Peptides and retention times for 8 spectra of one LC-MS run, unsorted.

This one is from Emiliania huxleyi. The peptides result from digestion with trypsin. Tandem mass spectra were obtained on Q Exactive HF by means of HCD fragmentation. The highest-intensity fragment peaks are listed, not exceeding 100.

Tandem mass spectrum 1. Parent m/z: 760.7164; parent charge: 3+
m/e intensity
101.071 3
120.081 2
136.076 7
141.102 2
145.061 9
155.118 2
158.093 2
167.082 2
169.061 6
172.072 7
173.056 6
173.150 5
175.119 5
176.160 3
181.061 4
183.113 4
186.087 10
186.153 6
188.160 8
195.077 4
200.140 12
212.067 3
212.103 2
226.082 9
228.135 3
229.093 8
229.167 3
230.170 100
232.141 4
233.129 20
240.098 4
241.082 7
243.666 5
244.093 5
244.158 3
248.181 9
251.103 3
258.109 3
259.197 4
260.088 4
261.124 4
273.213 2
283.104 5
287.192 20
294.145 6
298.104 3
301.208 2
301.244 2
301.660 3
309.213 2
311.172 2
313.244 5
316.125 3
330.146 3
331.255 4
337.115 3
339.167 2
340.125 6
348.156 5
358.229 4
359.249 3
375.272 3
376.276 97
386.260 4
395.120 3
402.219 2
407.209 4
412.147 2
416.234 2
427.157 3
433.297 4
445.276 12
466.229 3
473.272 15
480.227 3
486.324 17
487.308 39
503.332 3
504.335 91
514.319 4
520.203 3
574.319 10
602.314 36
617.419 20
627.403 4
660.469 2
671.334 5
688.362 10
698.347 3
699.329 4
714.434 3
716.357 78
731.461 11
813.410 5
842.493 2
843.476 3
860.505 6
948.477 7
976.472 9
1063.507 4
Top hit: (tmt)-GWENPYSGDGQENIQK(tmt)
Confidence: very strong
Peaks accounted for: 101.071 imm(Q), 136.076 imm(Y), 145.061 internal-SG, 158.093 internal-GQ-28, 173.056 internal-GD, 186.087 internal-GQ, 200.140 internal-NI-28, 212.103 internal-NP, 226.082 internal-EN-18, 228.135 internal-NI, 230.170 cleaved tag, 233.129 internal-PY-28, 240.098 internal-QE-18, 244.093 internal-EN, 244.158 y2-17^2+, 251.103 internal-YS, 258.109 internal-QE, 259.197 a1, 260.088 internal-SGD, 261.124 internal-PY, 287.192 b1, 309.213 y3^2+, 330.146 internal-PYS-18, 348.156 internal-PYS, 359.249 y1-17, 376.276 y1, 445.276 a2, 473.272 b2, 486.324 y2-18, 487.308 y2-17, 504.335 y2, 520.203 internal-PYSGD, 574.319 a3, 602.314 b3, 617.419 y3, 688.362 a4, 698.347 b4-18, 699.329 b4-17, 714.434 y4-17, 716.357 b4, 731.461 y4, 813.410 b5, 842.493 y5-18, 843.476 y5-17, 860.505 y5, 948.477 a6, 976.472 b6, 1063.507 b7
Retention time: 122.8 min

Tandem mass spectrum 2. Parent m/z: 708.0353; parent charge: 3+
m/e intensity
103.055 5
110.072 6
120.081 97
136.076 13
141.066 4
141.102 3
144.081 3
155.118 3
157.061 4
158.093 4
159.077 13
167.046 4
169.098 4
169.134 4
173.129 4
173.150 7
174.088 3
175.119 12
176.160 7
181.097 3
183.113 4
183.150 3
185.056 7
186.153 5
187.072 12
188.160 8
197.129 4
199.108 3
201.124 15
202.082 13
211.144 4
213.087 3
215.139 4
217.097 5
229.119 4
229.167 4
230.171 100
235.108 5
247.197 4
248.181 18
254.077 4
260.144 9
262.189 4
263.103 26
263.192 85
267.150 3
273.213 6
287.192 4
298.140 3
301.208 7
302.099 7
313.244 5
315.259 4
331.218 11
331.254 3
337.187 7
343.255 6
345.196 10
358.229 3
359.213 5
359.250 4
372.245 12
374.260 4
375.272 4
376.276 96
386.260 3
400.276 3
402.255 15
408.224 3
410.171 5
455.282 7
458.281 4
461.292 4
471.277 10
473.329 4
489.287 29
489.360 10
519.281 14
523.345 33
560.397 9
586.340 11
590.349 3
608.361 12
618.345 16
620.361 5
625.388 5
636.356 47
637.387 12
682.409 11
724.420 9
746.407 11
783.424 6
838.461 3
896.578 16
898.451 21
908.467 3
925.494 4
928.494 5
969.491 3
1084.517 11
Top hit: (tmt)-TASFFDADLSNSNFK(tmt)
Confidence: very strong
Peaks accounted for: 120.081 imm(F), 230.171 cleaved tag, 302.099 internal-DAD, 331.218 b1, 359.250 y1-17, 374.260 a2, 376.276 y1, 402.255 b2, 410.171 internal-FFD, 461.292 a3, 471.277 b3-18, 489.287 b3, 523.345 y2, 608.361 a4, 618.345 b4-18, 620.361 y3-17, 636.356 b4, 637.387 y3, 724.420 y4, 783.424 b5, 838.461 y5, 898.451 b6, 908.467 y6-17, 925.494 y6, 969.491 b7, 1084.517 b8
Retention time: 185.8 min

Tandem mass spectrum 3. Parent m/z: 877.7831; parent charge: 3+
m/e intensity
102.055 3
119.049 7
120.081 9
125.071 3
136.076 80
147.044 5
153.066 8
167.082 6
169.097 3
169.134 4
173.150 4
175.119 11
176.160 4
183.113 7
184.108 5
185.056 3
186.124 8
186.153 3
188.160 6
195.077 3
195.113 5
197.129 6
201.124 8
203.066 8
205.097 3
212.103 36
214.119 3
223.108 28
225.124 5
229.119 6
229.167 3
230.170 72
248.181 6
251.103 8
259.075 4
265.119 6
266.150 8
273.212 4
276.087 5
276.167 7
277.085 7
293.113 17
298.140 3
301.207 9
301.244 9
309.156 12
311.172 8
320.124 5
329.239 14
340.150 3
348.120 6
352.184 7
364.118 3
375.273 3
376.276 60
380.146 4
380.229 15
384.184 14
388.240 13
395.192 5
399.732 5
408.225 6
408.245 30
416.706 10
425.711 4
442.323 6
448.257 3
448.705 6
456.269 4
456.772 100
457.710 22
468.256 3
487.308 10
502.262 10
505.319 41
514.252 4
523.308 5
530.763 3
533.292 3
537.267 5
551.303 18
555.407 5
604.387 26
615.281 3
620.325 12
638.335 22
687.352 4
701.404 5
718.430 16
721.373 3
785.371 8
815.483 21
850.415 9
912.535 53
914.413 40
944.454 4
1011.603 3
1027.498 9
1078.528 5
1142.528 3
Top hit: (tmt)-ASYSM(ox)ELDSYEVVPPNVEK(tmt)
Confidence: very strong
Peaks accounted for: 102.055 imm(E), 136.076 imm(Y), 169.134 internal-VP-28, 184.108 internal-PN-28, 185.056 internal-DS-18, 186.124 internal-NV-28, 195.113 internal-PP, 197.129 internal-VP, 201.124 internal-LD-28, 203.066 internal-DS, 212.103 internal-PN, 214.119 internal-NV, 223.108 internal-SY-28, 229.119 internal-LD, 230.170 cleaved tag, 251.103 internal-SY, 259.075 internal-M(ox)E-18, 265.119 internal-YE-28, 273.212 a1, 277.085 internal-M(ox)E, 293.113 internal-YE, 301.207 b1, 309.156 internal-PPN, 311.172 internal-PNV, 364.118 internal-SM(ox)E, 376.276 y1, 380.146 internal-SYE, 388.240 b2, 399.732 y5-17^2+, 408.225 internal-VPPN, 408.245 y5^2+, 448.257 y6-17^2+, 456.772 y6^2+, 487.308 y2-18, 505.319 y2, 523.308 a3, 533.292 b3-18, 537.267 internal-PPNVE, 551.303 b3, 604.387 y3, 620.325 b4-18, 638.335 b4, 701.404 y4-17, 718.430 y4, 721.373 b5-64, 785.371 b5, 815.483 y5, 850.415 b6-64, 912.535 y6, 914.413 b6, 1011.603 y7, 1027.498 b7, 1078.528 b8-64, 1142.528 b8
Retention time: 172.6 min

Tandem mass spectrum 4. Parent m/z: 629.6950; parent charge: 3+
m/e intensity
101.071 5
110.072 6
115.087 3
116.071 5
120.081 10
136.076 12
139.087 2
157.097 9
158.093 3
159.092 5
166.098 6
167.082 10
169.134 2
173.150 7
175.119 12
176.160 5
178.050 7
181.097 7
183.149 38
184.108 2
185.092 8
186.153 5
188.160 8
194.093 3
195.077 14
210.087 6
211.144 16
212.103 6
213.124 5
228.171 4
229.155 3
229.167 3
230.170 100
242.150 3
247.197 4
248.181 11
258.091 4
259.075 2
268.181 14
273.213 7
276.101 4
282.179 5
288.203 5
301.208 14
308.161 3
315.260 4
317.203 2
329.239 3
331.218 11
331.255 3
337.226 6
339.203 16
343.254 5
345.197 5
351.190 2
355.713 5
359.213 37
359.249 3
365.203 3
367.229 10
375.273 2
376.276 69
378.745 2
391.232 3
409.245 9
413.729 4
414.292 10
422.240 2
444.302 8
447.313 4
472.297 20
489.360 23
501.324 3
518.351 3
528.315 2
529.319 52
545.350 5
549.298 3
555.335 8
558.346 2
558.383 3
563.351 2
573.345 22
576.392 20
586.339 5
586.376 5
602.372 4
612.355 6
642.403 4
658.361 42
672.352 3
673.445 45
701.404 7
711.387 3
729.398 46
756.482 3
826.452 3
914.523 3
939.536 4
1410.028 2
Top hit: (tmt)-ALDEAPIQM(ox)PSIK(tmt)
Confidence: very strong
Peaks accounted for: 101.071 imm(Q), 230.170 cleaved tag, 273.213 a1, 282.179 internal-API, 301.208 b1, 337.226 y4^2+, 339.203 internal-PIQ, 359.249 y1-17, 376.276 y1, 414.292 b2, 489.360 y2, 501.324 a3, 529.319 b3, 558.383 y3-18, 576.392 y3, 658.361 b4, 673.445 y4, 701.404 a5, 711.387 b5-18, 729.398 b5, 756.482 y5-64, 826.452 b6, 939.536 b7
Retention time: 142.3 min

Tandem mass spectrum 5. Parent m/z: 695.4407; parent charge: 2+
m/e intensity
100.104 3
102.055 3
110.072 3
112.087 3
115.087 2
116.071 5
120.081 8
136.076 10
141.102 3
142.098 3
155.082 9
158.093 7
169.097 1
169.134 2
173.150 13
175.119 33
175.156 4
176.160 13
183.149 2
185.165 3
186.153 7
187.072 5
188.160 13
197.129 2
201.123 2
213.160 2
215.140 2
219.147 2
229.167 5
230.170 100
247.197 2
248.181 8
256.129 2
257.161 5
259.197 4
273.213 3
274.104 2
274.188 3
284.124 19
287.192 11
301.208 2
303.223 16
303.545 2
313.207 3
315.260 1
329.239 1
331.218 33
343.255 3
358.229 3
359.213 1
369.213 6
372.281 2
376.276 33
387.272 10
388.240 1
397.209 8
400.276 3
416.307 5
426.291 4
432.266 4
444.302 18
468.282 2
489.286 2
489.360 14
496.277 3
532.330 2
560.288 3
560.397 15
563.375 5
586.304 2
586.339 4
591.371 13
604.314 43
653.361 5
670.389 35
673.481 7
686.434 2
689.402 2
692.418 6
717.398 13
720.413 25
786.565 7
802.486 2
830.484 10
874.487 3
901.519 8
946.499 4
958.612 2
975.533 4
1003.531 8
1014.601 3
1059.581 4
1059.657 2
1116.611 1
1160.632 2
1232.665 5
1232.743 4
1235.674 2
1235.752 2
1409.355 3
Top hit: (tmt)-TTGDLLALK(tmt)
Confidence: very strong
Peaks accounted for: 230.170 cleaved tag, 274.104 internal-TGD, 303.223 a1, 331.218 b1, 376.276 y1, 432.266 b2, 489.286 b3, 489.360 y2, 560.397 y3, 586.304 b4-18, 604.314 b4, 673.481 y4, 686.434 parent-18^2+, 689.402 a5, 717.398 b5, 786.565 y5, 802.486 a6, 830.484 b6, 901.519 b7, 958.612 y7, 1014.601 b8, 1059.657 y8
Probable co-eluting peptide: (tmt)-TLFEPGEIVR (2+), giving 175.119 y1, 274.188 y2, 387.272 y3, 444.302 b2, 591.371 b3, 670.389 y6, 720.413 b4, 874.487 b6, 946.499 y8, 1003.531 b7, 1059.581 y9, 1116.611 b8
Retention time: 156.4 min

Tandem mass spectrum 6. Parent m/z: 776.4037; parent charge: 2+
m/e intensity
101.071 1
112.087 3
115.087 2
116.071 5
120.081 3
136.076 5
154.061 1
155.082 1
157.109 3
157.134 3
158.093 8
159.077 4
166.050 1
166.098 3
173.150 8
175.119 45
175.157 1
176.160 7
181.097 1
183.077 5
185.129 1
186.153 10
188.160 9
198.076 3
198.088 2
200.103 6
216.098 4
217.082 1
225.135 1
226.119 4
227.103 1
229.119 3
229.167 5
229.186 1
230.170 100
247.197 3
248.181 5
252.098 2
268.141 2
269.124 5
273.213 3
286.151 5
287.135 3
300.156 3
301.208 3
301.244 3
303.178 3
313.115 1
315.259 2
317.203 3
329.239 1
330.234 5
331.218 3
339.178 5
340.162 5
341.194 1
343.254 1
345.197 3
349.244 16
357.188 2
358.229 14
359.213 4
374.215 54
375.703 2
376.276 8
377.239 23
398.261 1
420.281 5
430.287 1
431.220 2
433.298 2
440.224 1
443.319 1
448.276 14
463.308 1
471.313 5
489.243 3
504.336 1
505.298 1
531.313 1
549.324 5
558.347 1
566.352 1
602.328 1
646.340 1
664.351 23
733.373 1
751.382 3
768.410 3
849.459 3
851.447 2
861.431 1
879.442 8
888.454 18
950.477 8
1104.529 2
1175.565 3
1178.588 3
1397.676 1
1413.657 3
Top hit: (tmt)-FATDSQALDAQR
Confidence: very strong
Peaks accounted for: 101.071 imm(Q), 112.087 imm(R-17), 120.081 imm(F), 157.109 y1-18, 157.134 internal-AL-28, 158.093 y1-17, 175.119 y1, 185.129 internal-AL, 198.088 internal-SQ-18, 200.103 internal-QA, 216.098 internal-SQ, 217.082 internal-TD, 229.119 internal-LD, 230.170 cleaved tag, 269.124 internal-SQA-18, 286.151 y2-17, 287.135 internal-SQA, 300.156 internal-ALD, 303.178 y2, 349.244 a1, 357.188 y3-17, 374.215 y3, 377.239 b1, 420.281 a2, 448.276 b2, 489.243 y4, 531.313 b3-18, 549.324 b3, 602.328 y5, 646.340 b4-18, 664.351 b4, 733.373 b5-18, 751.382 b5, 851.447 a6, 861.431 b6-18, 879.442 b6, 888.454 y8, 950.477 b7, 1104.529 y10, 1175.565 y11, 1178.588 b9
Retention time: 79.1 min

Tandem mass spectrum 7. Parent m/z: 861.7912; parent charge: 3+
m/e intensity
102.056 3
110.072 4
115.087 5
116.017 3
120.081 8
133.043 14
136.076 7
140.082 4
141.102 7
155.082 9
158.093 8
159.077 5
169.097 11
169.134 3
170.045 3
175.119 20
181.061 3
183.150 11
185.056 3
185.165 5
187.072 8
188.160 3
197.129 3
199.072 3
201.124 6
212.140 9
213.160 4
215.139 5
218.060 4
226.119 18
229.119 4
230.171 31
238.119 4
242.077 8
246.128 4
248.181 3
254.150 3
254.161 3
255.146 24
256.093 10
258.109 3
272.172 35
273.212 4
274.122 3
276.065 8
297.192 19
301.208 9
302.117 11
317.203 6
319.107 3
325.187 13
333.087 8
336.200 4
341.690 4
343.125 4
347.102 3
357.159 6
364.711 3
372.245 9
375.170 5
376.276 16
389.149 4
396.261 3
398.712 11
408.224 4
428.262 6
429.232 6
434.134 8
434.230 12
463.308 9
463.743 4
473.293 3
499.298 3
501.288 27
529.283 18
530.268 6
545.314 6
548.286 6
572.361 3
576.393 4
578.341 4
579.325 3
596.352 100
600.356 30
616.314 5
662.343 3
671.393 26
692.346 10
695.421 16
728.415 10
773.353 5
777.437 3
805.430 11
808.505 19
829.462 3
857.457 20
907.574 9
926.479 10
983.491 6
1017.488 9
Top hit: (tmt)-AAEVAGEC(cam)LTGC(cam)DLVLVPAGVPR
Confidence: very strong
Peaks accounted for: 102.056 imm(E), 133.043 imm(C(cam)), 141.102 internal-PA-28, 158.093 y1-17, 159.077 internal-TG, 169.097 internal-PA, 169.134 internal-VP-28, 175.119 y1, 185.165 internal-LV-28, 187.072 internal-GE, 197.129 internal-VP, 201.124 internal-EV-28, 213.160 internal-LV, 215.139 internal-LT, 218.060 internal-GC(cam), 226.119 internal-PAG, 229.119 internal-EV, 230.171 cleaved tag, 246.128 internal-C(cam)L-28, 254.150 internal-GVP, 254.161 y2-18, 255.146 y2-17, 258.109 internal-AGE, 272.172 y2, 273.212 a1, 274.122 internal-C(cam)L, 276.065 internal-C(cam)D, 301.208 b1, 319.107 internal-TGC(cam), 325.187 internal-VPAG, 333.087 internal-GC(cam)D, 347.102 internal-GEC(cam), 357.159 internal-C(cam)LT-18, 372.245 b2, 375.170 internal-C(cam)LT, 389.149 internal-C(cam)DL, 428.262 y4, 434.134 internal-TGC(cam)D, 473.293 a3, 499.298 y5, 501.288 b3, 572.361 a4, 579.325 y6-17, 596.352 y6, 600.356 b4, 671.393 b5, 695.421 y7, 728.415 b6, 808.505 y8, 829.462 a7, 857.457 b7, 907.574 y9, 983.491 y19-18^2+, 1017.488 b8
Retention time: 199.1 min

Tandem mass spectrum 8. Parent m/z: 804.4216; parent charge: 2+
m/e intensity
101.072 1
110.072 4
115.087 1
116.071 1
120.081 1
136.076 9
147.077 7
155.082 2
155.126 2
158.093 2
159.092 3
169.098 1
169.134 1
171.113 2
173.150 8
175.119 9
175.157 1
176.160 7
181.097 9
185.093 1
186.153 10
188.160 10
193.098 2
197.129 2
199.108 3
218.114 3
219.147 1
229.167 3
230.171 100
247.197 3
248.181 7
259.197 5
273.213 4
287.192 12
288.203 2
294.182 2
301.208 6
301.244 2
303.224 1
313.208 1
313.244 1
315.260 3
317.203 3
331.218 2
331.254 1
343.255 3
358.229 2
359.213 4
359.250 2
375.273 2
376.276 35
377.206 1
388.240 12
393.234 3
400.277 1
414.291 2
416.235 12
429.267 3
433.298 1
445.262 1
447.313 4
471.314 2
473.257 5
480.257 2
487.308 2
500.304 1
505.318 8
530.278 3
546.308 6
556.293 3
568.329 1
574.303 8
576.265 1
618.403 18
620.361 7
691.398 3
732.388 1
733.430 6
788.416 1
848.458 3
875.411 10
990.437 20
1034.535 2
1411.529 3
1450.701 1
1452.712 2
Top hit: (tmt)-GEGTWDDIEK(tmt)
Confidence: very strong
Peaks accounted for: 159.092 imm(W), 230.171 cleaved tag, 259.197 a1, 287.192 b1, 359.250 y1-17, 376.276 y1, 388.240 a2, 416.235 b2, 445.262 a3, 473.257 b3, 487.308 y2-18, 505.318 y2, 546.308 a4, 556.293 b4-18, 574.303 b4, 618.403 y3, 733.430 y4, 848.458 y5, 875.411 b6, 990.437 b7, 1034.535 y6
Retention time: 114.2 min